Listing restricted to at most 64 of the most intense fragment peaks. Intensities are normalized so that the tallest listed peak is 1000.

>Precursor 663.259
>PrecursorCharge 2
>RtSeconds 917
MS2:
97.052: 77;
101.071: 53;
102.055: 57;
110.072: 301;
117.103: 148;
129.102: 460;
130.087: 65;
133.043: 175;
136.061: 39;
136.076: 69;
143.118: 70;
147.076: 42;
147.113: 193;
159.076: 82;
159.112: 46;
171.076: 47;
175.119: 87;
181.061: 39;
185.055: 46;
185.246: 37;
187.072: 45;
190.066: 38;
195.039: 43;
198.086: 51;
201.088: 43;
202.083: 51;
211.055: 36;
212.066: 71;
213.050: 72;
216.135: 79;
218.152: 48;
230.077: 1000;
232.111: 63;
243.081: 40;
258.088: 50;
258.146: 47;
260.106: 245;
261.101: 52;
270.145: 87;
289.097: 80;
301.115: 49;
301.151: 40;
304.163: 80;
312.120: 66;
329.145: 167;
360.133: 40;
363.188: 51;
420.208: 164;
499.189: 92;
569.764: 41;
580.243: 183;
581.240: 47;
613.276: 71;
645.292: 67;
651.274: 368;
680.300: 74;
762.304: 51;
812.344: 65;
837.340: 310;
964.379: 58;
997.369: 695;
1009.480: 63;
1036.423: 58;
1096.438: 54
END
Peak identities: 230.077 b2, 997.369 y8, 129.102 y1-H2O, 651.274 y6, 837.340 y7, 260.106 internal VC(cam), 147.113 y1, 580.243 y5, 133.043 imm. C(cam), 329.145 b3, 420.208 y4, 499.189 y8^2, 289.097 internal AC(cam)G, 213.050 b2-NH3, 212.066 b2-H2O, 312.120 b3-NH3, 130.087 y1-NH3, 232.111 internal VC(cam)-CO, 102.055 imm. E, 1096.438 y9, 363.188 y3, 202.083 a2, 258.146 y2-H2O, 301.151 a3
Peptide candidates:
1. DNVC(cam)E(cam)AC(cam)GSEK (90%)
Modified residues: carbamidomethylation on C4, carbamidomethylation on E5 and carbamidomethylation on C7
Molecular formula: C49H80N16O23S2
Calculated monoisotopic mass: 1324.5024 Da
Intensity explained: 65%
Bonds covered: 8 of 10
Precursor neutral mass: 1324.503 Da

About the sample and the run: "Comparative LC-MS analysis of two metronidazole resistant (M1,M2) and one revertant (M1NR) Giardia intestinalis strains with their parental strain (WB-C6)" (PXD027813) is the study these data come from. Sampled organism(s): Giardia lamblia ATCC 50803. Experimental condition: material: trophozoite cells; medium: TYI-S-33; strain: WB-C6; genotype: parental, metronidazole sensitive. Peptides were produced with trypsin as the protease. Instrument used: Q Exactive Plus. Fragmentation used: HCD.